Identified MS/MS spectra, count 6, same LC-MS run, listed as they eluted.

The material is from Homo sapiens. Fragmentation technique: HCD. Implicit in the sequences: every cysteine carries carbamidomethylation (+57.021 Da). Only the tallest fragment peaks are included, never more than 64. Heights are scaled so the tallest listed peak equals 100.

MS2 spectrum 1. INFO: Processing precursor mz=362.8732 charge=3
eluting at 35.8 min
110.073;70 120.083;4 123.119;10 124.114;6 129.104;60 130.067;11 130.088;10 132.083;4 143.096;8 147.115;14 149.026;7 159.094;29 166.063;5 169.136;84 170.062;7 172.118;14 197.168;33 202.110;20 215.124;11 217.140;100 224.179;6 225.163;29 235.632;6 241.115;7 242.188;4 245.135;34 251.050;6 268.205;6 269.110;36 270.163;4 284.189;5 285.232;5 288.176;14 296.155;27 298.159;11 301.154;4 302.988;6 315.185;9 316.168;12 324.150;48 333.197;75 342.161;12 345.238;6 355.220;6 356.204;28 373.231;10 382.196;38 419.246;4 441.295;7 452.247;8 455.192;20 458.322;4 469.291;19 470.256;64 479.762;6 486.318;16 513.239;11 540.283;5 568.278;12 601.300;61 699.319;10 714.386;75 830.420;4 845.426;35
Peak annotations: 147.115 = y1+ +K; 333.197 = y2+ +W; 470.256 = y3+ +H; 235.632 = y3++; 601.300 = y4+ +M; 301.154 = y4++; 714.386 = y5+ +I; 845.426 = y6+ +M; 479.762 = y7++ +L; 242.188 = b2+ +KL; 373.231 = b3+ +M; 486.318 = b4+ +I; 129.104 = y1-H2O+; 130.088 = y1-NH3+; 315.185 = y2-H2O+; 316.168 = y2-NH3+; 452.247 = y3-H2O+; 224.179 = b2-H2O+; 225.163 = b2-NH3+; 355.220 = b3-H2O+; 356.204 = b3-NH3+; 469.291 = b4-NH3+; 345.238 = a3+; 458.322 = a4+; 217.140 = int(LM-CO); 241.115 = int(MH-CO); 245.135 = int(LM); 269.110 = int(MH); 296.155 = int(HW-CO); 324.150 = int(HW); 382.196 = int(IMH); 455.192 = int(MHW); 513.239 = int(MIMH); 568.278 = int(IMHW); 110.073 = imm(H); 159.094 = imm(W)
Possible identities: {"KLMIMHWK": "99%"}
Modified residues: none | Intensity explained: 75% | Measured neutral mass: 1085.598 Da | Order not shown by the fragments: none

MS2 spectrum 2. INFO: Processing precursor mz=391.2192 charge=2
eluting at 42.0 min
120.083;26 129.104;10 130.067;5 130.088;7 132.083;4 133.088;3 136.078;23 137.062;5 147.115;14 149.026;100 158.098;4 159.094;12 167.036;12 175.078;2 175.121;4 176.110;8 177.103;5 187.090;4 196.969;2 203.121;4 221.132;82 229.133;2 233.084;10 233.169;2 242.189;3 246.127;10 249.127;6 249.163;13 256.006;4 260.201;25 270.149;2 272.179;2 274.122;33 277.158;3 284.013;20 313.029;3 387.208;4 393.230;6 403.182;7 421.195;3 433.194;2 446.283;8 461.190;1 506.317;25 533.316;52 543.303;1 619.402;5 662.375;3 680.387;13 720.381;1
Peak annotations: 147.115 = y1+ +K; 260.201 = y2+ +L; 446.283 = y3+ +W; 533.316 = y4+ +S; 680.387 = y5+ +F; 249.127 = b2+ +TF; 129.104 = y1-H2O+; 130.088 = y1-NH3+; 242.189 = y2-H2O+; 662.375 = y5-H2O+; 221.132 = a2+; 246.127 = int(SW-CO); 274.122 = int(SW); 387.208 = int(SWL); 403.182 = int(FSW-H2O); 421.195 = int(FSW); 120.083 = imm(F); 159.094 = imm(W)
Possible identities: {"TFSWLK": "99%"}
Modified residues: none | Intensity explained: 53% | Measured neutral mass: 780.424 Da | Order not shown by the fragments: none

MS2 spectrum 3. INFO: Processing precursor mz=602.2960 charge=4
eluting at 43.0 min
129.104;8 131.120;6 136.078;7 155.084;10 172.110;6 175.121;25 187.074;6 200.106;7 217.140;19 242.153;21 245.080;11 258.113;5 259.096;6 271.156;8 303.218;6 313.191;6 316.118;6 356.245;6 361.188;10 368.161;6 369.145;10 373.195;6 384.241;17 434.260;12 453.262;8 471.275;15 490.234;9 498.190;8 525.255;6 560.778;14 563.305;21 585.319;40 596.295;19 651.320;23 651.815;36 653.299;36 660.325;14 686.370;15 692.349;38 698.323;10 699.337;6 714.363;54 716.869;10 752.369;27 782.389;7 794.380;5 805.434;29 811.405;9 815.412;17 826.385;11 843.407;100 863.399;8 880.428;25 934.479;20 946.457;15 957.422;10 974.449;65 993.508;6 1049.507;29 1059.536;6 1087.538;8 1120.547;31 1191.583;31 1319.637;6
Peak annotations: 175.121 = y1+ +R; 303.218 = y2+ +K; 434.260 = y3+ +M; 563.305 = y4+ +E; 692.349 = y5+ +E; 805.434 = y6+ +L; 934.479 = y7+ +E; 1049.507 = y8+ +D; 525.255 = y8++; 1120.547 = y9+ +A; 560.778 = y9++; 1191.583 = y10+ +A; 596.295 = y10++; 1319.637 = y11+ +Q; 660.325 = y11++; 716.869 = y12++ +I; 782.389 = y13++ +M; 271.156 = b2+ +RN; 384.241 = b3+ +L; 471.275 = b4+ +S; 585.319 = b5+ +N; 714.363 = b6+ +E; 843.407 = b7+ +E; 974.449 = b8+ +M; 1087.538 = b9+ +I; 651.320 = y11-H2O++; 651.815 = y11-NH3++; 453.262 = b4-H2O+; 826.385 = b7-NH3+; 957.422 = b8-NH3+; 356.245 = a3+; 686.370 = a6+; 815.412 = a7+; 946.457 = a8+; 1059.536 = a9+; 172.110 = int(QA-CO); 187.074 = int(AD); 200.106 = int(QA); 242.153 = int(IQ); 245.080 = int(DE); 258.113 = int(AAD); 259.096 = int(EE); 313.191 = int(IQA); 316.118 = int(ADE); 373.195 = int(MIQ)
Possible identities: {"RNLSNEEMIQAADELEEMKR": "99%"}
Modified residues: none | Intensity explained: 79% | Measured neutral mass: 2405.155 Da | Order not shown by the fragments: R1-N2

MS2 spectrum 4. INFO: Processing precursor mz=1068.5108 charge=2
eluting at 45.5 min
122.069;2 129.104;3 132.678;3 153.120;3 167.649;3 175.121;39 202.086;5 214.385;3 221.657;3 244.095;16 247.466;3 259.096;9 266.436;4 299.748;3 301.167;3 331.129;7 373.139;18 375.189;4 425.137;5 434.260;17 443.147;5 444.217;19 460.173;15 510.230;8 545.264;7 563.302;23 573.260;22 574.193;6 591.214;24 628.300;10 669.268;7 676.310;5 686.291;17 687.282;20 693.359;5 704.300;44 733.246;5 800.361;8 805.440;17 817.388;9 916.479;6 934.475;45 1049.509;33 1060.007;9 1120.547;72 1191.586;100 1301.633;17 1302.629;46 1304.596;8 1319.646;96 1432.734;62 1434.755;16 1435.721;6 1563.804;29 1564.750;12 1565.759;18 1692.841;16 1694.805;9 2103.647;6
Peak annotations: 175.121 = y1+ +R; 434.260 = y3+ +MK; 563.302 = y4+ +E; 805.440 = y6+ +LE; 934.475 = y7+ +E; 1049.509 = y8+ +D; 1120.547 = y9+ +A; 1191.586 = y10+ +A; 1319.646 = y11+ +Q; 1432.734 = y12+ +I; 444.217 = b4+; 573.260 = b5+ +E; 704.300 = b6+ +M; 817.388 = b7+ +I; 916.479 = y7-H2O+; 1301.633 = y11-H2O+; 1302.629 = y11-NH3+; 686.291 = b6-H2O+; 687.282 = b6-NH3+; 800.361 = b7-NH3+; 545.264 = a5+; 676.310 = a6+; 1060.007 = p-NH3++; 202.086 = int(SN); 244.095 = int(NE); 259.096 = int(EE); 331.129 = int(SNE); 373.139 = int(NEE); 460.173 = int(SNEE)
Possible identities: {"LSNEEMIQAADELEEMKR": "99%"}
Modified residues: none | Intensity explained: 77% | Measured neutral mass: 2135.007 Da | Order not shown by the fragments: L1-E4, L13-E14, M16-K17

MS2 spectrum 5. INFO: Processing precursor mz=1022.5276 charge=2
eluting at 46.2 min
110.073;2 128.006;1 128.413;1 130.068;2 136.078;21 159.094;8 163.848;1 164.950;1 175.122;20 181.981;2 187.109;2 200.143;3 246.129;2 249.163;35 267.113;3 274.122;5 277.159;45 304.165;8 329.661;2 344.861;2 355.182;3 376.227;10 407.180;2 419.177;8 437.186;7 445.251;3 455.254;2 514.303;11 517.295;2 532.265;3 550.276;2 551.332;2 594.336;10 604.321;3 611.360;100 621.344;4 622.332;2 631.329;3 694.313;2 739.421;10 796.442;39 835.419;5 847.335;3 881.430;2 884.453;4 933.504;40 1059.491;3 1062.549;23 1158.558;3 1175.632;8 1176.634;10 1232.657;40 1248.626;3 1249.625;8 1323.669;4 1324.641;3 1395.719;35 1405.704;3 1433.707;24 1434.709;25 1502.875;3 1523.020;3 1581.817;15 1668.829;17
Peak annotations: 175.122 = y1+ +R; 304.165 = y2+ +E; 514.303 = y4+ +PI; 611.360 = y5+ +P; 739.421 = y6+ +Q; 796.442 = y7+ +G; 933.504 = y8+ +H; 1062.549 = y9+ +E; 1175.632 = y10+ +L; 1232.657 = y11+ +G; 1395.719 = y12+ +Y; 1581.817 = y13+ +W; 1668.829 = y14+ +S; 884.453 = y15++ +V; 277.159 = b2+ +YL; 376.227 = b3+ +V; 1248.626 = b10+; 1433.707 = b12+ +GQ; 594.336 = y5-NH3+; 445.251 = b4-H2O+; 631.329 = b5-H2O+; 249.163 = a2+; 1405.704 = a12+; 187.109 = int(VS); 246.129 = int(SW-CO); 267.113 = int(EH); 274.122 = int(SW); 407.180 = int(WYG); 419.177 = int(SWY-H2O); 437.186 = int(SWY); 110.073 = imm(H); 136.078 = imm(Y); 159.094 = imm(W); 1176.634 = y10+ iso1; 1434.709 = b12+ iso1
Possible identities: {"YLVSWYGLEHGQPPIER": "99%"}
Modified residues: none | Intensity explained: 89% | Measured neutral mass: 2043.041 Da | Order not shown by the fragments: Y1-L2, P14-I15

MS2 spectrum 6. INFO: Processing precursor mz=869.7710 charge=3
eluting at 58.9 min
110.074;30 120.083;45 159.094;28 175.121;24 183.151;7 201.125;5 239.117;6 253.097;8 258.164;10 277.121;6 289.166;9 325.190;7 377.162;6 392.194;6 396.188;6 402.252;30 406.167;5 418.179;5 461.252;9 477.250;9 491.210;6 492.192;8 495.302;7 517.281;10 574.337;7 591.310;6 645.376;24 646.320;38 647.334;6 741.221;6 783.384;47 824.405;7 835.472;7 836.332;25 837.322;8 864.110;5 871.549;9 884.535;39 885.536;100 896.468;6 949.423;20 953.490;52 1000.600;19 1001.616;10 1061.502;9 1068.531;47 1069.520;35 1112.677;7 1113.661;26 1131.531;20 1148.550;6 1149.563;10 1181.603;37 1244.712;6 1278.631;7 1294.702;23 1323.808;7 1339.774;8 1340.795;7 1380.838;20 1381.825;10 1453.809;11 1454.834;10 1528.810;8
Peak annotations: 175.121 = y1+ +R; 289.166 = y2+ +N; 402.252 = y3+ +L; 517.281 = y4+ +D; 646.320 = y5+ +E; 783.384 = y6+ +H; 392.194 = y6++; 896.468 = y7+ +L; 953.490 = y8+ +G; 477.250 = y8++; 1068.531 = y9+ +D; 1181.603 = y10+ +L; 591.310 = y10++; 1294.702 = y11+ +L; 1528.810 = y13+ +SF; 239.117 = b2-H2O+; 377.162 = b3-NH3+; 491.210 = b4-H2O+; 492.192 = b4-NH3+; 836.332 = b7-NH3+; 418.179 = b7-H2O++; 949.423 = b8-NH3+; 1061.502 = b9-H2O+; 1148.550 = b10-H2O+; 864.110 = p-NH3+++; 110.074 = imm(H); 120.083 = imm(F)
Possible identities: {"QQHDSQELLSFLLDGLHEDLNR": "90%"}
Modified residues: none | Intensity explained: 50% | Measured neutral mass: 2606.291 Da | Order not shown by the fragments: Q1-L9, S10-F11